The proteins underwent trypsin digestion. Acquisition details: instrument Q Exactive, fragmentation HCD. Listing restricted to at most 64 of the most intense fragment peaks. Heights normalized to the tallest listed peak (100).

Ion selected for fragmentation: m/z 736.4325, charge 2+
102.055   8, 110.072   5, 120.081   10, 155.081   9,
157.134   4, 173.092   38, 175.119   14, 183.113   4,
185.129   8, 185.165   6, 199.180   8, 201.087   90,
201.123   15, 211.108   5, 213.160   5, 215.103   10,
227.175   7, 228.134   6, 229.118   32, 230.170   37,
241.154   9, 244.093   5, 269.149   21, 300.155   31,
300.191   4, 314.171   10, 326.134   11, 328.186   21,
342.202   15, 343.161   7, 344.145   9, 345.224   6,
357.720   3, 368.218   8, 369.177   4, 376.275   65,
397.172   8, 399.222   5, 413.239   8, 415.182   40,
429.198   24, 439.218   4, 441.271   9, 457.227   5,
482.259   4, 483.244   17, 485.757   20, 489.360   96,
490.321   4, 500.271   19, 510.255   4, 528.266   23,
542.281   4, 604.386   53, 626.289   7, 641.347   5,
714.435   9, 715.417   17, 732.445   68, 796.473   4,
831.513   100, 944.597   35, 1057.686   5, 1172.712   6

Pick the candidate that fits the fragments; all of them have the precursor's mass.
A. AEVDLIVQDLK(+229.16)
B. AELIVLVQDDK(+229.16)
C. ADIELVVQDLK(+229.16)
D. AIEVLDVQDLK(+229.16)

AEVDLIVQDLK(+229.16), candidate A.

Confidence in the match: 99%
Matched peaks:
| m/z | ion |
|---|---|
| 376.275 | y1 |
| 489.360 | y2 |
| 604.386 | y3 |
| 732.445 | y4 |
| 831.513 | y5 |
| 944.597 | y6 |
| 1057.686 | y7 |
| 1172.712 | y8 |
| 201.087 | b2 |
| 300.155 | b3 |
| 415.182 | b4 |
| 528.266 | b5 |
| 641.347 | b6 |
| 714.435 | y4-H2O |
| 715.417 | y4-NH3 |
| 397.172 | b4-H2O |
| 510.255 | b5-H2O |
| 173.092 | a2 |
| 500.271 | a5 |
| 185.165 | int. IV-CO |
| 199.180 | int. LI-CO |
| 201.123 | int. EV-CO |
| 211.108 | int. EV-H2O |
| 213.160 | int. IV |
| 215.103 | int. VD |
| 227.175 | int. LI |
| 228.134 | int. VQ |
| 229.118 | int. EV |
| 244.093 | int. QD |
| 326.134 | int. EVD-H2O |
| 328.186 | int. VDL |
| 342.202 | int. DLI |
| 343.161 | int. VQD |
| 344.145 | int. EVD |
| 441.271 | int. VDLI |
| 457.227 | int. EVDL |
| 102.055 | Imm-E |
| 230.170 | whole tag |